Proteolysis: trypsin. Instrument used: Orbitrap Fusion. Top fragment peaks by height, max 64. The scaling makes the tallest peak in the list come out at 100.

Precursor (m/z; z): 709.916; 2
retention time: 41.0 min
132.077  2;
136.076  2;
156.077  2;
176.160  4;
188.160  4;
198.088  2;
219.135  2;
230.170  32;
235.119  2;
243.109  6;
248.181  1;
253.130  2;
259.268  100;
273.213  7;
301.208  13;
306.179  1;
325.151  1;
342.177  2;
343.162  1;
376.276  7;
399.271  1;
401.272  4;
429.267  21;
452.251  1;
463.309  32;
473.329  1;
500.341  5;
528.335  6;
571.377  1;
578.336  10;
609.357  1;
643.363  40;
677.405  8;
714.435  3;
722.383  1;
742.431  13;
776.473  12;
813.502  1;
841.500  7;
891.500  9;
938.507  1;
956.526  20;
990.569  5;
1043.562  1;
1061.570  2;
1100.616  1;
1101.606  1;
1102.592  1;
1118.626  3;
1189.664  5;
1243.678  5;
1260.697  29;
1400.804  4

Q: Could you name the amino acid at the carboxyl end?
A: Lysine, written K.

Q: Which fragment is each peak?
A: cleaved tag = 230.170 | a1 = 273.213 | b1 = 301.208 | internal QVD = 343.162 | y1 = 376.276 | a2 = 401.272 | b2 = 429.267 | y2 = 463.309 | a3 = 500.341 | b3 = 528.335 | y3 = 578.336 | b4 = 643.363 | y4 = 677.405 | a5 = 714.435 | b5 = 742.431 | y5 = 776.473 | a6 = 813.502 | b6 = 841.500 | y6 = 891.500 | b7 = 956.526 | y7 = 990.569 | b8 = 1043.562 | y8-H2O = 1100.616 | y8-NH3 = 1101.606 | y8 = 1118.626

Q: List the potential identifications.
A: [TMT6plex]-AQVDVVDSK[TMT6plex]
Est. probability: 99%

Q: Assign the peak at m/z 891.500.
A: The peak at m/z 891.500 is assigned to y6, which represents the last 6 residues (DVVDSK), charge 1+.

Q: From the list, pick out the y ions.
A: y1, y2, y3, y4, y5, y6, y7 and y8.

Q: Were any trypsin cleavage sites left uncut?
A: No, none.

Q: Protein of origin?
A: Putative adenine deaminase YerA (yerA, O34909), residues 15 to 23.